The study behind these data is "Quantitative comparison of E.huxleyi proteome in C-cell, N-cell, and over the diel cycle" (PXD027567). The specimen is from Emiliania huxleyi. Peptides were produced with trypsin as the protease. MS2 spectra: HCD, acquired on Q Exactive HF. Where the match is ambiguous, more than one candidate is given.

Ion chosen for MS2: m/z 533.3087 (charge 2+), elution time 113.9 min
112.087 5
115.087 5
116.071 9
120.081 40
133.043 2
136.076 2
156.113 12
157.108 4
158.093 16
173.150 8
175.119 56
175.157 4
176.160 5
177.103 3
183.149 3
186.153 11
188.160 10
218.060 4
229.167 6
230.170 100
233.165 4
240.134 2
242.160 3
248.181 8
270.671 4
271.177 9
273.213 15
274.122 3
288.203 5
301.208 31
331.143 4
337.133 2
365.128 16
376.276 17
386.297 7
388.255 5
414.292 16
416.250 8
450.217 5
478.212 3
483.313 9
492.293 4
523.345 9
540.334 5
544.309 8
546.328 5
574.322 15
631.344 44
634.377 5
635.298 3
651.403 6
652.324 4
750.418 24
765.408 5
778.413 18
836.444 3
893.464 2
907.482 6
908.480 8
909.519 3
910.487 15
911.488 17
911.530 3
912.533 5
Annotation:
230.170 whole tag
175.119 y1+
631.344 b4+
120.081 imm(F)
301.208 b1+
750.418 a5+
778.413 b5+
414.292 b2+
365.128 internal C[Carbamidomethyl]GF
158.093 y1-NH3+
273.213 a1+
574.322 b3+
271.177 y2-NH3+
386.297 a2+
546.328 a3+
112.087 imm(R-NH3)
765.408 y6+
288.203 y2+
492.293 y4+
218.060 internal C[Carbamidomethyl]G
652.324 y5+
331.143 internal LC[Carbamidomethyl]G
157.108 y1-H2O+
635.298 y5-NH3+
478.212 internal LC[Carbamidomethyl]GF
274.122 internal LC[Carbamidomethyl]
133.043 imm(C(cam))
Rank 1: [TMT6plex]-ALC[Carbamidomethyl]GFIR
Probability: 0.99
Mods: a TMT 6/10/11-plex tag on the N-terminus and carbamidomethylation on C3
Chemical formula: C45[13C]4H81N12[15N]O11S
Intensity explained: 66%
Bonds covered: 6 of 6
From protein: 40S ribosomal protein S21 (EMIHUDRAFT_76734, R1BPS5)
Species: Emiliania huxleyi
Specificity: one end was not made by the enzyme